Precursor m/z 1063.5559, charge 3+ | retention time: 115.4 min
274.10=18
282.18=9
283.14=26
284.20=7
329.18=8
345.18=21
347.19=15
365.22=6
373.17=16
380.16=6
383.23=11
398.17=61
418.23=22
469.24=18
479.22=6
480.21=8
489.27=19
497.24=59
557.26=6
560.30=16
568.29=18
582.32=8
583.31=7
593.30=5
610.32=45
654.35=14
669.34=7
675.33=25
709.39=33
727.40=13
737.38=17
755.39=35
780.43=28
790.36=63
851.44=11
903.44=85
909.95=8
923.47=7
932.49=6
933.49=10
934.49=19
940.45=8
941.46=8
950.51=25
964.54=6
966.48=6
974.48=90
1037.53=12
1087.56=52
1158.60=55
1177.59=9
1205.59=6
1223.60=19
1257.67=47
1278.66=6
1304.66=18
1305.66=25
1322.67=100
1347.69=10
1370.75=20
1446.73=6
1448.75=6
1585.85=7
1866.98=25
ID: TDGVPLATPANWVPGQDVIVALALDDAAAEAK, probability 0.99
Mods: none
Molecular formula: C142H226N36O47
Calculated monoisotopic mass: 3187.6401 Da
Error: +1.8 ppm
Share of listed intensity explained: 79%
Cleavages seen: 20 of 31
Protein: Thioredoxin peroxidase (Pden_2756, A1B5P6)
Position in protein: 169-200
Species: Paracoccus denitrificans
Order taken from the database: T1-G3, P5-L6, P9-N11, P14-V18, E30-K32
Assigned peaks: [(347.19, "y_3"), (418.23, "y_4"), (489.27, "y_5"), (560.30, "y_6"), (675.33, "y_7"), (790.36, "y_8"), (903.44, "y_9"), (974.48, "y_10"), (1087.56, "y_11"), (1158.60, "y_12"), (1257.67, "y_13"), (1370.75, "y_14"), (1866.98, "y_19"), (274.10, "b_3"), (373.17, "b_4"), (583.31, "b_6"), (654.35, "b_7"), (755.39, "b_8"), (1037.53, "b_11"), (1223.60, "b_12"), (1322.67, "b_13"), (329.18, "y_3-H2O"), (737.38, "b_8-H2O"), (1205.59, "b_12-H2O"), (1304.66, "b_13-H2O"), (345.18, "a_4"), (727.40, "a_8"), (282.18, "int(PLA)"), (283.14, "int(PAN)"), (284.20, "int(IVA)"), (383.23, "int(PLAT)"), (398.17, "int(PGQD)"), (497.24, "int(PGQDV)"), (568.29, "int(PANWV)"), (610.32, "int(PGQDVI)"), (1305.66, "b_13-H2O iso1")]

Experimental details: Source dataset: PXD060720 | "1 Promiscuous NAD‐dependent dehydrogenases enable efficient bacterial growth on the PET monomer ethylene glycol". In terms of species, the sample is from Paracoccus denitrificans SD1. Conditions of this sample: material: cells. Peptides were generated by digestion with trypsin. Spectra from Orbitrap Exploris 480, fragmentation method HCD.